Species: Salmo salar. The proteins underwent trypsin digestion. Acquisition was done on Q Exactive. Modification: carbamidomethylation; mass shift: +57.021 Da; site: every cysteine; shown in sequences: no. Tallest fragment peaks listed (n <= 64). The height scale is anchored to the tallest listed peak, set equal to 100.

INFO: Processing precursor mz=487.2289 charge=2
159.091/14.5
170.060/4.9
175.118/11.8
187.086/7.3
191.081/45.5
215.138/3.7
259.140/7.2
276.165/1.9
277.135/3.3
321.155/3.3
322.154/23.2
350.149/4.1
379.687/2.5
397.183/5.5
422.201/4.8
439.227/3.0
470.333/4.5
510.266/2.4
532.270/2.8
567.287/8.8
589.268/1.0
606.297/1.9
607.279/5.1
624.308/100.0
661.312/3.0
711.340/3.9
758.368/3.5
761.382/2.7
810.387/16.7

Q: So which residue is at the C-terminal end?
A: R = arginine.

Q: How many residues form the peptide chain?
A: 8 residues long.

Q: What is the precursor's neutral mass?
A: A neutral mass of 972.443 Da follows from (m/z − 1.00728) × 2.

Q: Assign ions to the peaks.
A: y(1) +R (175.118); y(2) +T (276.165); y(3) +Y (439.227); y(4) +A (510.266); y(5) +G (567.287); y(6) +G (624.308); y(7) +W (810.387); b(2) +YW (350.149); y(2)-NH3 (259.140); y(3)-NH3 (422.201); y(6)-H2O (606.297); y(6)-NH3 (607.279); y(7)-NH3^2+ (397.183); a(2) (322.154); imm. W (159.091)

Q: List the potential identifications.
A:
  YWGGAYTR (prob. 0.99)

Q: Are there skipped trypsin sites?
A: None present.